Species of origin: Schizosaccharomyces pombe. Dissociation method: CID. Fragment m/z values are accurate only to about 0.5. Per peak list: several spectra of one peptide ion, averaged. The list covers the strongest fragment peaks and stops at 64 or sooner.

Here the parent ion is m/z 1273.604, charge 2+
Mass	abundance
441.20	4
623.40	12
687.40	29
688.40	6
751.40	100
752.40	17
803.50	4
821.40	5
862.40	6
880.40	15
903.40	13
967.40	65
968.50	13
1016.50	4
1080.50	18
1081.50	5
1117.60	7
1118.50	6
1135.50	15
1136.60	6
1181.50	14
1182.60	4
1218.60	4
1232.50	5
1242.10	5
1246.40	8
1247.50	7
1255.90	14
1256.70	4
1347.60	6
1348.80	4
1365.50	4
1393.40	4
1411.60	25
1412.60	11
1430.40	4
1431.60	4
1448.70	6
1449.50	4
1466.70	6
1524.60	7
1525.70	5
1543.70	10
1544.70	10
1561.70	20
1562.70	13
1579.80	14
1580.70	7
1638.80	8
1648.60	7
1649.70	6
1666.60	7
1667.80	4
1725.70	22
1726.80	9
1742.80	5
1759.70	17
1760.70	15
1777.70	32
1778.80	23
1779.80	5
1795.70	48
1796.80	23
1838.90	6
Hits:
1. SQLESYISNIETTISEPNVM[Oxidation]M[Oxidation]K (very high, 99%)
PTMs: oxidation on M20 and oxidation on M21
Molecular formula: C107H176N26O41S2
Bond coverage: 10 of 21
From protein: Ribosome-associated molecular chaperone sks2 (sks2, Q10284)
Taxon: Schizosaccharomyces pombe
Order not shown by the fragments: S1-Y6, E11-T12, P17-K22
Assigned peaks: y6 = 751.40, y6 isotope = 752.40, b7-H2O = 803.50, b7 = 821.40, y7-H2O = 862.40, y7 = 880.40, y8 = 967.40, y8 isotope = 968.50, y9 = 1080.50, y9 isotope = 1081.50, b10-H2O = 1117.60, b10 = 1135.50, b10 isotope = 1136.60, y10 = 1181.50, y10 isotope = 1182.60, b12-H2O = 1347.60, b12 = 1365.50, y12 = 1411.60, y12 isotope = 1412.60, b13-H2O = 1448.70, b13-H2O isotope = 1449.50, b13 = 1466.70, y13 = 1524.60, y13 isotope = 1525.70, b14-H2O = 1561.70, b14 = 1579.80, b14 isotope = 1580.70, y14 = 1638.80, y15 = 1725.70, y15 isotope = 1726.80, b16-H2O = 1777.70, b16 = 1795.70, b16 isotope = 1796.80, y16 = 1838.90